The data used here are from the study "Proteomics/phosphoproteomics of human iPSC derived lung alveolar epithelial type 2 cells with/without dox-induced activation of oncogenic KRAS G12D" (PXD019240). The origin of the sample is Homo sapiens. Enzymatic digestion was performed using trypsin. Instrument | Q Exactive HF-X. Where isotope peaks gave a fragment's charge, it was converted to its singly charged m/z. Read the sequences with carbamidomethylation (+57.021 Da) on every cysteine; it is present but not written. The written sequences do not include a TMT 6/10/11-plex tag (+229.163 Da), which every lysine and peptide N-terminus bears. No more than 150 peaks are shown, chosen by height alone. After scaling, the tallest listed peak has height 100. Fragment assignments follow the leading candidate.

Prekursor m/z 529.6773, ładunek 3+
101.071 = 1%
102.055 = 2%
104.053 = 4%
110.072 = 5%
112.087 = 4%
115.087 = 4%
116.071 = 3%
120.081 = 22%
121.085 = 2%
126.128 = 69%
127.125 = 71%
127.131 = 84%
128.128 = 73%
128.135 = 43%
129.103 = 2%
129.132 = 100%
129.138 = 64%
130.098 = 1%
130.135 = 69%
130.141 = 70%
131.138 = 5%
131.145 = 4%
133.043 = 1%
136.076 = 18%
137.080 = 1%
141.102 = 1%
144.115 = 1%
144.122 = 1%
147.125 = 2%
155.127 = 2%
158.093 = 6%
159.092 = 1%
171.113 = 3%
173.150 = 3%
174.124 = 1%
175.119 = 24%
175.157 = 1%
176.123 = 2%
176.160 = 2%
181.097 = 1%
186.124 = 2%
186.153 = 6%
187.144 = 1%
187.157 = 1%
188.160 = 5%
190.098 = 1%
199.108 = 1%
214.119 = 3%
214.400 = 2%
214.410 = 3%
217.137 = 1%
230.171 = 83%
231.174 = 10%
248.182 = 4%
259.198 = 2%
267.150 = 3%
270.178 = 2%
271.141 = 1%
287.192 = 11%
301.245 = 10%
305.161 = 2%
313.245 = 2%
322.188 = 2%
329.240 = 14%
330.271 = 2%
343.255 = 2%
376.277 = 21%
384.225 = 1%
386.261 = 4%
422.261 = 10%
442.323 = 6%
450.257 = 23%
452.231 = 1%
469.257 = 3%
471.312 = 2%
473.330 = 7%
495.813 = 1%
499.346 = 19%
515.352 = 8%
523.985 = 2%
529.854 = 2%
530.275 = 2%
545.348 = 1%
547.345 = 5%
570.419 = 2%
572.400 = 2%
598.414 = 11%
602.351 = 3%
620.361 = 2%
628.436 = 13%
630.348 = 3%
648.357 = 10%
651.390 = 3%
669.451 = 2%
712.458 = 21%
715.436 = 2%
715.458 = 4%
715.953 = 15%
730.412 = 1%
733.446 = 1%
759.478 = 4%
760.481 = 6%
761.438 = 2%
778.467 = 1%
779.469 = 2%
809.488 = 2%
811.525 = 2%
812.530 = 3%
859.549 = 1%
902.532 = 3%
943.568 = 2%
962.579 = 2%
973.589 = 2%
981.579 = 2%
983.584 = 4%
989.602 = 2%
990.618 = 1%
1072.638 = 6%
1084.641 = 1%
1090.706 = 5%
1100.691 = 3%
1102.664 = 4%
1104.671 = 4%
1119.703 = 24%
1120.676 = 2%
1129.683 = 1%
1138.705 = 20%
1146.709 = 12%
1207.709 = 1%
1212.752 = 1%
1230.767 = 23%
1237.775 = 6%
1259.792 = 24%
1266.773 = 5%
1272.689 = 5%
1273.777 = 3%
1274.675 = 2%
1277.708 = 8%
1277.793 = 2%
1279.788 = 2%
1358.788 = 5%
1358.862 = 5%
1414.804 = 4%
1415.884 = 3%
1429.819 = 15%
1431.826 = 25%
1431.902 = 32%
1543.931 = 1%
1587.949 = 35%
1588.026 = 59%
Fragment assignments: 104.053 imm(M); 112.087 imm(R-NH3); 126.128 reporter ion; 127.125 reporter ion; 127.131 reporter ion; 128.128 reporter ion; 128.135 reporter ion; 129.132 reporter ion; 129.138 reporter ion; 130.135 reporter ion; 130.141 reporter ion; 131.138 reporter ion; 131.145 reporter ion; 230.171 tag ion; 231.174 tag ion 13C; 301.245 a1; 329.240 b1; 376.277 y1; 442.323 b2; 499.346 b3; 515.352 y2-NH3; 570.419 a4; 598.414 b4; 628.436 y3-NH3; 712.458 b5; 759.478 y4-NH3; 811.525 b6
Sequence: VLGVNVMLRK (firm)
Precursor error: -0.4 ppm; Explained intensity: 57%; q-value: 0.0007; Source protein: Cellular retinoic acid-binding protein 2 (CRABP2, P29373); Precursor neutral mass: 1586.010 Da